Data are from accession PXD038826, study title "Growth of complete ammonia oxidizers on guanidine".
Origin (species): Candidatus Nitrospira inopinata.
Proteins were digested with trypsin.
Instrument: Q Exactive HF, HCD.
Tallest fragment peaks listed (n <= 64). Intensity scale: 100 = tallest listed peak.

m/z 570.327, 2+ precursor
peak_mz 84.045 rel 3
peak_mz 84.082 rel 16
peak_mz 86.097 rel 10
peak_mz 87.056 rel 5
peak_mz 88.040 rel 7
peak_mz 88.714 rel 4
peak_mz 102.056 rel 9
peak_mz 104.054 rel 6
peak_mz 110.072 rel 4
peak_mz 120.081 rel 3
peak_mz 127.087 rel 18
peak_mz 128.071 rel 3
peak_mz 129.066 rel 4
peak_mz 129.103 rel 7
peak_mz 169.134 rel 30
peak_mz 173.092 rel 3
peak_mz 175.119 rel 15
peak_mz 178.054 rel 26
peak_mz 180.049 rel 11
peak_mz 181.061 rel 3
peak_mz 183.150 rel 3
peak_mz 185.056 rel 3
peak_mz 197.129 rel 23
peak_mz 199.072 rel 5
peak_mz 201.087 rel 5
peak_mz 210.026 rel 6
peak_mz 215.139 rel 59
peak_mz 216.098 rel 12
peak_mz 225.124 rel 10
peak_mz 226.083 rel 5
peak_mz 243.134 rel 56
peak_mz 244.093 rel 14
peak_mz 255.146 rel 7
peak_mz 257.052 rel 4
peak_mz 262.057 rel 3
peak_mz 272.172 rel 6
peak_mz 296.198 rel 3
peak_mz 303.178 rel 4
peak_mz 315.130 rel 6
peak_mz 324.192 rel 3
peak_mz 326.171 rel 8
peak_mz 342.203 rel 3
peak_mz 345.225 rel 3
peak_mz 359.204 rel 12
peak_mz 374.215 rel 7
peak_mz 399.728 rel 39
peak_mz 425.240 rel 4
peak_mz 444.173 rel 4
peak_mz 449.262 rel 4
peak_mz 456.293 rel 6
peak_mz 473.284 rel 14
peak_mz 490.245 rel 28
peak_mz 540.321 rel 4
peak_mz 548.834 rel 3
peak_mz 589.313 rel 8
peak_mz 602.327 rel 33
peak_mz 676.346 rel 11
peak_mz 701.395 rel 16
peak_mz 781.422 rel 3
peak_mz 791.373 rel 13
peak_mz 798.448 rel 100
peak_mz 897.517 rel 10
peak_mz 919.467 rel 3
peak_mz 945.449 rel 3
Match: EIVPVEVAQR
Probability correct: 99%
PTMs: none; Calculated mass: 1138.6346 Da; Matched intensity: 61%; Protein match: Acetyl-CoA acetyltransferase (atoB, A0A0S4KN93); Species: Candidatus Nitrospira; Measured neutral mass: 1138.639 Da; Order taken from the database: E1-I2
Fragment ions: {"798.448": "y7", "215.139": "a2", "243.134": "b2", "399.728": "y7(2+)", "602.327": "y5", "169.134": "int. VP-CO", "197.129": "int. VP", "701.395": "y6", "175.119": "y1", "473.284": "y4", "897.517": "y8", "225.124": "b2-H2O", "86.097": "Imm-L/I", "102.056": "a1", "326.171": "int. PVE", "374.215": "y3", "449.262": "y8(2+)", "425.240": "int. VPVE", "303.178": "y2", "84.045": "Imm-E-H2O", "342.203": "b3", "296.198": "int. VPV", "324.192": "b3-H2O", "781.422": "y7-NH3"}